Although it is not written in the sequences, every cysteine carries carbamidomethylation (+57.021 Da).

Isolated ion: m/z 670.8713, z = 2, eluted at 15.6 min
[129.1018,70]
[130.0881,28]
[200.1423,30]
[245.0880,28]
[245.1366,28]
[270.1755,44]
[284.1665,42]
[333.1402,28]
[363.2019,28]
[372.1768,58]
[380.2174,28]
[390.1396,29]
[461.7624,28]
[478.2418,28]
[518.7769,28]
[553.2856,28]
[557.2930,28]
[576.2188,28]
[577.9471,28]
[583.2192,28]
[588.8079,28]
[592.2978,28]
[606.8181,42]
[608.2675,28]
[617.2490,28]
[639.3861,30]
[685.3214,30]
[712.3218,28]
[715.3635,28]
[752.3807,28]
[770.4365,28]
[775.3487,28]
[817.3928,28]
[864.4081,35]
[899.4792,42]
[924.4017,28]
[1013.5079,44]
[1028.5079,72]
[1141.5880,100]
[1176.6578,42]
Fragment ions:
284.1665: y2
639.3861: y5
770.4365: y6
899.4792: y7
1028.5079: y8
1141.5880: y9
200.1423: b2
129.1018: y1-H2O
130.0881: y1-NH3
553.2856: b5-H2O
685.3214: b6-NH3
588.8079: b10-H2O^2
Likeliest peptide: AKLEEMLNKHK, probability 0.99
Chemical formula: C58H101N17O17S | Explained intensity: 37% | Protein: Thioredoxin (txnb, A0A8C2HF34) | Residues: 97-107 | Taxon: Cyprinus carpio | Observed mass: 1339.728 Da | Residues the ladder does not order: A1-K2, L7-K9, H10-K11

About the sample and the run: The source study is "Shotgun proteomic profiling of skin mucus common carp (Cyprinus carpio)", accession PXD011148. Organism of origin: Cyprinus carpio. The peptides result from digestion with trypsin. Recorded on TripleTOF 5600.